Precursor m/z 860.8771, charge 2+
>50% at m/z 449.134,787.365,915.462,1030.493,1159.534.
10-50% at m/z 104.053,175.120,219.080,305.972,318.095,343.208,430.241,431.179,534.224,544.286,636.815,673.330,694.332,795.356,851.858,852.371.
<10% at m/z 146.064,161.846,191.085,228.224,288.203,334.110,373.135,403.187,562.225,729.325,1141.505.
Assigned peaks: 175.120 y(1) | 343.208 y(3) | 430.241 y(4) | 544.286 y(5) | 673.330 y(6) | 787.365 y(7) | 915.462 y(8) | 1030.493 y(9) | 1159.534 y(10) | 636.815 y(11)++ | 694.332 y(12)++ | 795.356 y(14)++ | 219.080 b(2) | 334.110 b(3) | 449.134 b(4) | 562.225 b(5) | 191.085 a(2) | 534.224 a(5) | 852.371 precursor-NH3++ | 318.095 int(SDD) | 431.179 int(SDDI) | 104.053 Imm-M
Match: MSDDIEDKNENSPAR
Confidence in the match: 0.99
Not ruled out: nothing close
Calculated mass: 1719.7370 Da; Error: +1.5 ppm; Cleavages seen: 13 of 14; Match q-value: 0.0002; Protein's organism: Clostridioides difficile; Order not shown by the fragments: P13-A14

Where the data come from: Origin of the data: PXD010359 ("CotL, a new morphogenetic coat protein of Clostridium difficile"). Source organism: Clostridioides difficile 630. Experimental condition: strain: 630; material: spores; extract: total spore proteins, urea 8 M. Proteolysis: trypsin. Fragmentation: HCD; instrument: Q Exactive HF.